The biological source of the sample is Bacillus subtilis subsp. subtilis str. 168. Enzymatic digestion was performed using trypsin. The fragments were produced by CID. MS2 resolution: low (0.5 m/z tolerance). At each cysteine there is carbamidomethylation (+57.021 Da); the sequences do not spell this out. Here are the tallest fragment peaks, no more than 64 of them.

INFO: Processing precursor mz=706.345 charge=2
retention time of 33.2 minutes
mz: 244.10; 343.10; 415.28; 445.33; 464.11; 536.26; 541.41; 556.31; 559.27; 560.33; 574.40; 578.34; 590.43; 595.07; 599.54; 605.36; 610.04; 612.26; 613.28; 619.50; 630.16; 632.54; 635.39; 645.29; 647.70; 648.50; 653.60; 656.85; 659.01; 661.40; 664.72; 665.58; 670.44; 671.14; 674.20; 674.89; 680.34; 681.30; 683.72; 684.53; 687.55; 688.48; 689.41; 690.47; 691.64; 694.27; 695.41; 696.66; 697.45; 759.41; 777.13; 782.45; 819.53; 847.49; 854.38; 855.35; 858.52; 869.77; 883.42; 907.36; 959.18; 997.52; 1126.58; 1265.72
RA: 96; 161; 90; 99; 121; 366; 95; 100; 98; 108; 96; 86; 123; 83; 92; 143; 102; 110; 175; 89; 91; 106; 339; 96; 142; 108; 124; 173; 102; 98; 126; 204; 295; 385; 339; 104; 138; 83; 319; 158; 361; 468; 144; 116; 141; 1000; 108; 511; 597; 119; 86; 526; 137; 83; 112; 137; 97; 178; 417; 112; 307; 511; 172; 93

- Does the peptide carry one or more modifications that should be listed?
  Yes, the following: oxidation on M9.

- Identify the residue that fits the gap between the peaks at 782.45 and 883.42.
  The residue matching the gap of 100.97 is threonine (T), residue mass 101.05.

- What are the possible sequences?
  VGEENTFVM(+15.99)LEK
How sure: 99%

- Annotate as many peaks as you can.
  415.28 b4 | 536.26 y4 | 612.26 b6-H2O | 613.28 b6-NH3 | 630.16 b6 | 635.39 y5 | 656.85 y11++ | 697.45 p-H2O++ | 759.41 b7-H2O | 782.45 y6 | 858.52 b8-H2O | 883.42 y7 | 997.52 y8 | 1126.58 y9 | 1265.72 b11

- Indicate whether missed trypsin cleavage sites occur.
  None.

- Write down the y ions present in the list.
  y4, y5, y6, y7, y8, y9 and y11.

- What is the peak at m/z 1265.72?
  At m/z 1265.72 the ion is b11, which denotes the first 11 residues (VGEENTFVMLE), charge 1+.